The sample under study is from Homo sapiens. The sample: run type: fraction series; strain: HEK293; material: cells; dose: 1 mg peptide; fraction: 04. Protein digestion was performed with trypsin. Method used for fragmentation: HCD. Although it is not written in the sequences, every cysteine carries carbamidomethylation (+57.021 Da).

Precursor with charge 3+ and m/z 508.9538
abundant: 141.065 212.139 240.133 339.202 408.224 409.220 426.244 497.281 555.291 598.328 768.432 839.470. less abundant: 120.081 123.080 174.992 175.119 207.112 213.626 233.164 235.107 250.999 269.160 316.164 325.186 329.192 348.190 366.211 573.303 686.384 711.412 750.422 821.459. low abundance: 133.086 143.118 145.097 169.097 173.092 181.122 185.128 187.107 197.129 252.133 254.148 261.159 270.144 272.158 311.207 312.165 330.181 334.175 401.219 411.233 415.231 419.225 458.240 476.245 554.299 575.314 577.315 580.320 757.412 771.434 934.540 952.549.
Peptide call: (carb)-PVVSFIAGLTAPPGR
Match probability: 99%
Mods: carbamylation on the N-terminus
Calculated mass: 1523.8460 Da
Share of listed intensity explained: 90%
Cleavages seen: 12 of 14
Protein: Succinate--CoA ligase [ADP/GDP-forming] subunit alpha, mitochondrial (SUCLG1, P53597)
Taxon: Homo sapiens
Measured neutral mass: 1523.840 Da
Fragment assignments:
175.119: y1+
329.192: y3+
426.244: y4+
213.626: y4++
497.281: y5+
598.328: y6+
711.412: y7+
768.432: y8+
839.470: y9+
952.549: y10+
141.065: b1+
240.133: b2+
339.202: b3+
573.303: b5+
686.384: b6+
312.165: y3-NH3+
409.220: y4-NH3+
580.320: y6-H2O+
750.422: y8-H2O+
821.459: y9-H2O+
411.233: y9-H2O++
934.540: y10-H2O+
408.224: b4-H2O+
555.291: b5-H2O+
212.139: a2+
311.207: a3+
145.097: int(TA-CO)
169.097: int(AP)
173.092: int(TA)
185.128: int(IA)
187.107: int(VS)
207.112: int(SF-CO)
233.164: int(FI-CO)
235.107: int(SF)
252.133: int(PPG)
254.148: int(GLT-H2O)
261.159: int(FI)
270.144: int(TAP)
272.158: int(GLT)
316.164: int(VSF-H2O)
330.181: int(SFI-H2O)
334.175: int(VSF)
348.190: int(SFI)
419.225: int(SFIA)
120.081: imm F